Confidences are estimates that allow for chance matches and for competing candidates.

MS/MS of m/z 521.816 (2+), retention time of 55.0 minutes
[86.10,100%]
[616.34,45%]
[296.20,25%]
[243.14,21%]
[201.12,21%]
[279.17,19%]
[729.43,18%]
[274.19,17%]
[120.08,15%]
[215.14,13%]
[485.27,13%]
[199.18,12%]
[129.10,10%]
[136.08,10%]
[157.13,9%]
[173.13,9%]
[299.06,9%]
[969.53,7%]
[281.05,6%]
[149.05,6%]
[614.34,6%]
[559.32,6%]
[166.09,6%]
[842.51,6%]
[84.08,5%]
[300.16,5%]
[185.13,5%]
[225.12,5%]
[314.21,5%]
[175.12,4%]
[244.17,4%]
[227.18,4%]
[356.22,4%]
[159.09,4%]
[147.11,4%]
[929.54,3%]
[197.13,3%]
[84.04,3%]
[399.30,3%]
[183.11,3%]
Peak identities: 175.12: y1, 274.19: y2, 559.32: y5, 616.34: y6, 729.43: y7, 842.51: y8, 929.54: y9, 201.12: b2, 314.21: b3, 485.27: y4-17, 183.11: b2-18, 296.20: b3-18, 173.13: a2, 199.18: int. LI-28, 227.18: int. LI, 86.10: imm(L/I)
Interpretation: LSLIGGIDVR
Conf.: secure, 99%
Other contenders: none
PTMs: none
Formula: C46H83N13O14
Monoisotopic mass: 1041.6182 Da
Bond coverage: 7 of 9
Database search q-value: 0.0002
Order taken from the database: G6-D8

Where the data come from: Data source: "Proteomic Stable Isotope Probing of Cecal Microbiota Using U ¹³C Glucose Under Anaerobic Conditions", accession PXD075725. Experimental condition: organism: mouse cecal microbiota; treatment: 100% U-13C glucose labelling; medium: deoxygenated M9 medium with 0.3 g/L sodium thioglycolate; setting: anaerobic incubation. Protease for the digest: trypsin. Setup: Orbitrap Fusion Lumos, HCD.